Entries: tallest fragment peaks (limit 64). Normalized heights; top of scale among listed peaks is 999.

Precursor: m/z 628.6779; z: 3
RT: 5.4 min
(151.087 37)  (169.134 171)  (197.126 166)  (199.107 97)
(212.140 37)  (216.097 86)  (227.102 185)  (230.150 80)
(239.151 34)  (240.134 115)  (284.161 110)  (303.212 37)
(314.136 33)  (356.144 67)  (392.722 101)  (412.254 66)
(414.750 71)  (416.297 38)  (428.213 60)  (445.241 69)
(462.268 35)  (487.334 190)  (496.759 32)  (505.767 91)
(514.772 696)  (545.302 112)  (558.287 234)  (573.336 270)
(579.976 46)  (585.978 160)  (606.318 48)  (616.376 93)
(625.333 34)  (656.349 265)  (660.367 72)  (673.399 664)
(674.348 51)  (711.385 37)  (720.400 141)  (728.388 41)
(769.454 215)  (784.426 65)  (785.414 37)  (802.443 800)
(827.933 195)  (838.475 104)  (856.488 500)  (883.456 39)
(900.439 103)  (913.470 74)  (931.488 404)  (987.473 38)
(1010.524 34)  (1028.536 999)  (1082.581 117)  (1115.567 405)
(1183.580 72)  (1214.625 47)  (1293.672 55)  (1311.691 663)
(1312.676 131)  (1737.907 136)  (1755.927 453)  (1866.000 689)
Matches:
* KTSQKPVSPEEGEALRK, 0.99
PTMs: none | Calculated monoisotopic mass: 1883.0112 Da | Share of listed intensity explained: 85% | Backbone bonds with an ion: 16 of 16 | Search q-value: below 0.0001 | Organism: Sordaria macrospora
Assigned peaks: 169.134 = int. PV-CO; 197.126 = int. PV; 199.107 = int. PE-CO; 212.140 = b2-H2O; 216.097 = int. SQ; 227.102 = int. PE; 230.150 = b2; 284.161 = int. PVS; 303.212 = y2; 314.136 = int. SPE; 356.144 = int. PEE; 392.722 = y7-H2O 2+; 412.254 = int. KPVS; 416.297 = y3; 428.213 = b4-NH3; 445.241 = b4; 487.334 = y4; 505.767 = y9-H2O 2+; 514.772 = y9 2+; 558.287 = y10 2+; 573.336 = b5; 585.978 = y16 3+; 606.318 = b11 2+; 616.376 = y5; 656.349 = y12 2+; 673.399 = y6; 711.385 = y13-H2O 2+; 720.400 = y13 2+; 769.454 = b7; 784.426 = y14 2+; 785.414 = y7-NH3; 802.443 = y7; 827.933 = y15 2+; 838.475 = b8-H2O; 856.488 = b8; 913.470 = y8-H2O; 931.488 = y8; 1010.524 = y9-H2O; 1028.536 = y9; 1082.581 = b10; 1115.567 = y10; 1214.625 = y11; 1293.672 = y12-H2O; 1311.691 = y12; 1737.907 = b16; 1755.927 = y16

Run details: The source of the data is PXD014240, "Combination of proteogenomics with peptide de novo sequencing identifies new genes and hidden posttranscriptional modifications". The biological material was derived from Sordaria macrospora. The sample: strain: R19027 (wild type); genotype: wild type; genome: PRJNA391581; material: mycelium; time: 7 days; medium: BMM liquid medium; method: trypsin digestion, pH 8. The enzyme used for digestion was trypsin.